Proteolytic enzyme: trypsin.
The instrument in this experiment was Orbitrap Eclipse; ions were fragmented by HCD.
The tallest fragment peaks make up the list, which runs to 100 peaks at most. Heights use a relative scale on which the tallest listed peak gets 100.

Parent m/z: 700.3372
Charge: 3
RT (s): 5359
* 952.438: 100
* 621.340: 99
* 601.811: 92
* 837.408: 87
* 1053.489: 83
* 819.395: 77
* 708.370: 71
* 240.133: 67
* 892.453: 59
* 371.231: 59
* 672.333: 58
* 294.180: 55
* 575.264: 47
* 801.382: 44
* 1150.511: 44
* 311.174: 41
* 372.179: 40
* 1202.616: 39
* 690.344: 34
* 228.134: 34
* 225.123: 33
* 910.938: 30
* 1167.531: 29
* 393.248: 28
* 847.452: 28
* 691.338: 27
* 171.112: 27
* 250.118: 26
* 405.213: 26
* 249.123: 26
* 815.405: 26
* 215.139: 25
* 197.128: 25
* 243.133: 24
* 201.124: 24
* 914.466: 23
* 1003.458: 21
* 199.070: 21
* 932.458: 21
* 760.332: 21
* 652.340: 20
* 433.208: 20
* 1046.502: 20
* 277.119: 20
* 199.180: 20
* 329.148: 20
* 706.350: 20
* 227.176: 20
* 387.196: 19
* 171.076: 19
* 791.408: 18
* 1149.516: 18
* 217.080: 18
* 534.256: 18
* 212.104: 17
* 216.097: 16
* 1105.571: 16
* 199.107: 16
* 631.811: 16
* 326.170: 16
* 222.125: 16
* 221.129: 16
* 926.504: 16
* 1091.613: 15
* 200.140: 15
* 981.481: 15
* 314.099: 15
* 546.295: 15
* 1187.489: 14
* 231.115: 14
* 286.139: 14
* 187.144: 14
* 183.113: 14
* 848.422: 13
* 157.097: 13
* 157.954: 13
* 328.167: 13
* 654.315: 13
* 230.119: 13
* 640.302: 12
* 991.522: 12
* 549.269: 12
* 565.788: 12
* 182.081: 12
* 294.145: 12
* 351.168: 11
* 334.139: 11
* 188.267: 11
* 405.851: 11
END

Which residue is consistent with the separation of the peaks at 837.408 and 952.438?
Gap 115.030: aspartate (D), residue mass 115.027.

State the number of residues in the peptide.
18 residues long.

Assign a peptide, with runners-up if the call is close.
EKFEGVELNTDESPMVFK [99%]

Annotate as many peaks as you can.
294.18	y2
393.25	y3
197.13	y3++
621.34	y5
311.17	y5++
708.37	y6
837.41	y7
952.44	y8
1053.49	y9
1167.53	y10
405.21	b3
534.26	b4
690.34	b6
819.40	b7
932.46	b8
1046.50	b9
691.34	y6-NH3
1149.52	y10-H2O
1150.51	y10-NH3
575.26	y10-H2O++
240.13	b2-H2O
387.20	b3-H2O
672.33	b6-H2O
801.38	b7-H2O
914.47	b8-H2O
157.10	int GV
199.07	int TD-H2O
200.14	int LN-CO
215.14	int EL-CO
216.10	int NT
217.08	int TD
225.12	int EL-H2O
228.13	int LN
231.12	int MV
243.13	int EL
249.12	int FE-CO
277.12	int FE
286.14	int EGV
328.17	int PMV
334.14	int FEG
433.21	int FEGV

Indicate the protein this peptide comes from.
Rho-associated protein kinase 1 (H671_2g6399, A0A061IHR2), residues 1418 to 1435 (not unique: other genes encoding it, 4).

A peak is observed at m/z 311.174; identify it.
Assignment for m/z 311.174: y5++, i.e. the last 5 residues (PMVFK), charge 2+.

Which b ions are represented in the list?
b3, b4, b6, b7, b8 and b9.

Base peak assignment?
mz=952.438; ion=y8; description=the last 8 residues (DESPMVFK), charge 1+